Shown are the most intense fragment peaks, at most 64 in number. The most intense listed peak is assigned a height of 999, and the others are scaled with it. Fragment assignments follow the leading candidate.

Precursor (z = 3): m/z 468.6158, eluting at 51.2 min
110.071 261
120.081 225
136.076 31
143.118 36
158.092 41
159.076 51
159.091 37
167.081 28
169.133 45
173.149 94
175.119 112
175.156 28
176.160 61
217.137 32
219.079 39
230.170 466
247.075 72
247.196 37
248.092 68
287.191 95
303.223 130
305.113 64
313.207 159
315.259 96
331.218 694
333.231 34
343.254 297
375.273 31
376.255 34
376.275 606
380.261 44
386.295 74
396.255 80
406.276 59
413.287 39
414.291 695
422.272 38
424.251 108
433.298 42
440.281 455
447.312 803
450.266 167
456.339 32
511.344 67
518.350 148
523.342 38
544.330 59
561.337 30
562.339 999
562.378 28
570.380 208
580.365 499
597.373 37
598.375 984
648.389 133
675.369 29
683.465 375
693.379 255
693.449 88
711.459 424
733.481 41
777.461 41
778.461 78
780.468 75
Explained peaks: 219.079 int(MD-CO), 230.170 cleaved tag, 247.075 int(MD), 315.259 a1, 343.254 b1, 376.275 y1, 386.295 a2, 414.291 b2, 447.312 y2, 511.344 b3, 544.330 y3-H2O, 562.339 y3, 570.380 a4, 580.365 b4-H2O, 598.375 b4, 675.369 y4-H2O, 683.465 a5, 693.379 y4, 693.449 b5-H2O, 711.459 b5
Peptide call: (tmt)-LAPSLMDAK(tmt) [99%]
PTMs: a TMT 6/10/11-plex tag on the N-terminus and a TMT 6/10/11-plex tag on K9
Chemical formula: C57[13C]8H112N12[15N]2O17S
Monoisotopic mass: 1402.8260 Da
Error: -0.3 ppm
Share of listed intensity explained: 63%
Bonds covered: 8 of 8
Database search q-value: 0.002
Species: Mus musculus
Residues whose order the peaks leave open: none

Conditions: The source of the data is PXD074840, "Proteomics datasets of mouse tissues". Organism of origin: Mus musculus. Experimental condition: strain: C57BL/6N; sex: male and female mixed in TMT set. Cleavage enzyme: trypsin. Recorded with HCD fragmentation (instrument: Orbitrap Exploris 240).